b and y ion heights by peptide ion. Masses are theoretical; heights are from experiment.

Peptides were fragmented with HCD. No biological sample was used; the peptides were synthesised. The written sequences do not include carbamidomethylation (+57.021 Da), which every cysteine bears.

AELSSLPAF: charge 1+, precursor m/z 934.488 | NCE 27
(166.09, 1) <y1>
(201.09, 9) <b2>
(237.12, 6) <y2>
(314.17, 21) <b3>
(334.18, 100) <y3>
(401.20, 11) <b4>
(447.26, 14) <y4>
(488.24, 22) <b5>
(534.29, 1) <y5>
(601.32, 19) <b6>
(621.32, 1) <y6>
(698.37, 1) <b7>
(734.41, 1) <y7>
(769.41, 1) <b8>

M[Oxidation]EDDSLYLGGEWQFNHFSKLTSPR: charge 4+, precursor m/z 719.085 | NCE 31
(175.12, 6) <y1>
(272.17, 6) <y2>
(277.09, 11) <b2>
(359.20, 9) <y3>
(392.11, 6) <b3>
(460.25, 14) <y4>
(507.14, 9) <b4>
(536.80, 4) <y9^2>
(549.95, 4) <y13^3>
(573.34, 12) <y5>
(592.97, 2) <y14^3>
(593.82, 7) <y10^2>
(594.17, 8) <b5>
(611.97, 2) <y15^3>
(630.98, 8) <y16^3>
(667.35, 20) <y11^2>
(668.67, 6) <y17^3>
(701.43, 3) <y6>
(707.26, 21) <b6>
(723.03, 3) <y18^3>
(731.38, 17) <y12^2>
(788.46, 13) <y7>
(824.42, 38) <y13^2>
(870.32, 16) <b7>
(888.94, 8) <y14^2>
(909.43, 5) <y23^3>
(917.46, 22) <y15^2>
(935.53, 12) <y8>
(945.97, 100) <y16^2>
(1002.51, 28) <y17^2>
(1072.59, 10) <y9>
(1084.04, 6) <y18^2>
(1140.58, 2) <y19^2>
(1186.63, 9) <y10>
(1333.70, 7) <y11>

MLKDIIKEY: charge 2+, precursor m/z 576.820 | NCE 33
(182.08, 52) <y1>
(245.13, 35) <b2>
(311.12, 15) <y2>
(373.23, 11) <b3>
(439.22, 100) <y3>
(454.76, 81) <y7^2>
(486.28, 42) <b8^2>
(488.25, 63) <b4>
(511.30, 27) <y8^2>
(552.30, 38) <y4>
(601.34, 72) <b5>
(665.39, 17) <y5>
(714.42, 55) <b6>
(780.41, 58) <y6>
(842.52, 8) <b7>
(908.51, 100) <y7>
(971.56, 8) <b8>
(1021.59, 22) <y8>

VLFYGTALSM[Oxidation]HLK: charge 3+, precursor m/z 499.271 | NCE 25
(147.11, 22) <y1>
(213.16, 64) <b2>
(260.20, 8) <y2>
(487.26, 60) <y9^2>
(544.29, 8) <y4>
(568.79, 48) <y10^2>
(631.32, 35) <y5>
(642.33, 100) <y11^2>
(698.87, 27) <y12^2>
(744.41, 23) <y6>
(815.44, 20) <y7>
(916.49, 8) <y8>
(973.51, 40) <y9>

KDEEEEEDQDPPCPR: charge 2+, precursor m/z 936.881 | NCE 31
(244.13, 2) <b2>
(272.17, 4) <y2>
(373.17, 2) <b3>
(432.20, 1) <y3>
(502.21, 2) <b4>
(529.26, 3) <y4>
(626.31, 100) <y5>
(631.26, 2) <b5>
(741.33, 2) <y6>
(760.30, 3) <b6>
(869.39, 3) <y7>
(889.34, 3) <b7>
(984.42, 3) <y8>
(1004.37, 5) <b8>
(1113.46, 3) <y9>
(1132.43, 2) <b9>
(1242.51, 2) <y10>
(1247.45, 31) <b10>
(1371.55, 2) <y11>
(1500.59, 1) <y12>
(1601.59, 1) <b13>
(1629.63, 1) <y13>
(1744.66, 2) <y14>

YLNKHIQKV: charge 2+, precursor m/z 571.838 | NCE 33
(246.18, 100) <y2>
(277.15, 41) <b2>
(374.24, 24) <y3>
(391.20, 19) <b3>
(433.76, 40) <y7^2>
(487.32, 21) <y4>
(490.31, 31) <y8^2>
(513.30, 52) <b8^2>
(624.38, 84) <y5>
(769.44, 54) <b6>
(866.52, 99) <y7>
(897.49, 80) <b7>

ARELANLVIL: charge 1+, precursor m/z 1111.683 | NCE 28
(228.15, 17) <b2>
(357.19, 33) <b3>
(541.31, 39) <b5>
(655.35, 62) <b6>
(768.44, 38) <b7>
(867.50, 100) <b8>